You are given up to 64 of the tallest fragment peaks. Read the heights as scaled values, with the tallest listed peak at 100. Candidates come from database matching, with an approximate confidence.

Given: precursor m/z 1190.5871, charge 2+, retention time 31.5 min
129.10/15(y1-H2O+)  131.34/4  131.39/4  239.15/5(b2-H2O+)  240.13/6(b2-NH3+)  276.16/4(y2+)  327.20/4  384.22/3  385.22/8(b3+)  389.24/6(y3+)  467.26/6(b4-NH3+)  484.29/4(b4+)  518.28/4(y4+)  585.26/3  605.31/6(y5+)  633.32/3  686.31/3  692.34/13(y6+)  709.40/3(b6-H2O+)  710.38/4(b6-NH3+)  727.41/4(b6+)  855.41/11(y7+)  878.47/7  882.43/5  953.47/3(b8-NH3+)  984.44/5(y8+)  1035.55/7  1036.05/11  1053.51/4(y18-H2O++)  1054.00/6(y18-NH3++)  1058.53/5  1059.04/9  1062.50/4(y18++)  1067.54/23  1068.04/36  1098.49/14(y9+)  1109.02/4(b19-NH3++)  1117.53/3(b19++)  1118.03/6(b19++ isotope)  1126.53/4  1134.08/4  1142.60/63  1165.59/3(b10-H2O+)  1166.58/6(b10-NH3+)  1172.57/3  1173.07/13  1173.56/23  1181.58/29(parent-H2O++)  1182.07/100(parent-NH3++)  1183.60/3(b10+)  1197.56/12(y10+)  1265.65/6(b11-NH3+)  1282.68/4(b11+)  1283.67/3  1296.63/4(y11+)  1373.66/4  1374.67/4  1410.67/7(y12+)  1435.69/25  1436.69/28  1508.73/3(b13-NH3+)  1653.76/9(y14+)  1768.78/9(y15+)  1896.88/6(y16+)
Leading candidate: QKQVKDNENVVNEYSSELEK (0.99)
Chemical formula: C100H162N28O39; Monoisotopic mass: 2379.1554 Da; Bonds covered: 17 of 19; Species: Homo sapiens; Order not shown by the fragments: Q1-K2, N7-E8

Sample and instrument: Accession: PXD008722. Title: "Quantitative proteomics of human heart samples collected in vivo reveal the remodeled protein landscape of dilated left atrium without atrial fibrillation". The sample analysed here came from Homo sapiens. Conditions of this sample: material: right atrium biopsy; clinical group: mitral valve regurgitation; fraction: 1. The protease here was trypsin. Fragmentation: HCD; instrument: Q Exactive.